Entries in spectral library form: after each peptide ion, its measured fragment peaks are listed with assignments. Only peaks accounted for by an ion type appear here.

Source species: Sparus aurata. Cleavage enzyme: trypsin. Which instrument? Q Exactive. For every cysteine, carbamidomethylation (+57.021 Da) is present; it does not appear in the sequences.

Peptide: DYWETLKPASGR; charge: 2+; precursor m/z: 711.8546
102.06:11 "imm(E)";
136.08:44 "imm(Y)";
159.09:100 "imm(W)";
175.12:18 "y1";
215.14:20 "int. TL";
251.10:26 "a2";
261.09:13 "b2-H2O";
279.10:8 "b2";
288.14:8 "int. WE-CO";
316.13:13 "int. WE";
465.17:12 "b3";
487.26:78 "y5";
572.81:36 "y10(2+)";
594.22:8 "b4";
615.36:40 "y6";
677.26:7 "b5-H2O";
702.85:9 "precursor-H2O(2+)";
728.44:22 "y7";
829.49:43 "y8";
958.53:34 "y9";
1144.61:14 "y10"
Probability correct: 0.99